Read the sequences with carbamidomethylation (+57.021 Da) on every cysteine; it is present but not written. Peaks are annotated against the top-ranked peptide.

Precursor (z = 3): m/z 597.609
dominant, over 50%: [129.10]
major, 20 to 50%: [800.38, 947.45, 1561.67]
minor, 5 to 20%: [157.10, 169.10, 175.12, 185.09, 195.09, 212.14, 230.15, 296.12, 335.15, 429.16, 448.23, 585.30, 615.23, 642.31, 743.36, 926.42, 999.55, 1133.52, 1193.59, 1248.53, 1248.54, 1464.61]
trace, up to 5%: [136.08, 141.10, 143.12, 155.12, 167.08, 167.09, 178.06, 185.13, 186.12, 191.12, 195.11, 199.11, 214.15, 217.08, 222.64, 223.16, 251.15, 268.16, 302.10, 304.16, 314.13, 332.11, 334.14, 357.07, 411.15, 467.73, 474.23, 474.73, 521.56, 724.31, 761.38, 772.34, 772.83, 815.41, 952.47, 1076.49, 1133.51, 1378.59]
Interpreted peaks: 157.10 int(PS-CO); 167.08 int(PS-H2O); 167.09 int(GH-CO); 175.12 y1; 185.09 int(PS); 195.09 int(GH); 199.11 b4-NH3 2+; 212.14 b2-H2O; 217.08 int(SE); 223.16 int(HL-CO); 230.15 b2; 251.15 int(HL); 296.12 int(PSE-H2O); 302.10 int(EDG); 314.13 int(PSE); 332.11 int(SED); 334.14 int(GEF); 335.15 y2; 429.16 int(PSED); 448.23 y3; 474.23 y8 2+; 474.73 y8 2+ isotope; 585.30 y4; 642.31 y5; 743.36 y6; 772.34 y14-H2O 2+; 772.83 y14-NH3 2+; 800.38 y7; 947.45 y8; 1076.49 y9; 1133.51 y10; 1248.54 y11; 1464.61 y13; 1561.67 y14
Proposed peptides:
1. TKPSEDGEFGTGHLCR - confident
Modified residues: only the fixed ones
Formula: C74H115N23O27S
Monoisotopic mass: 1789.8053 Da
Backbone bonds with an ion: 13 of 15
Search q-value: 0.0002
Species: Verticillium dahliae
Measured neutral mass: 1789.805 Da
Stretches of unproven order: T1-K2, S4-E5

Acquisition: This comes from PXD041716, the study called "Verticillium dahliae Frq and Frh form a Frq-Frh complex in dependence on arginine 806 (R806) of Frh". The biological source of the sample is Verticillium dahliae JR2. Mycelia grown 2 days in simulated xylem medium in light; GFP-trap pull-down; chloroform-methanol extraction; trypsin digestion with RapiGest; StageTip cleanup; LC-MS/MS on Q Exactive HF (HCD); MaxQuant/Perseus label-free analysis. Sample details: strain: JR2; material: mycelium; medium: simulated xylem medium; time: 2 days; extract: GFP pull-down eluate. The digesting enzyme was trypsin. MS used: Q Exactive HF. These are deconvoluted peaks, so an ion of higher charge, the precursor included, can appear at its 1+ m/z.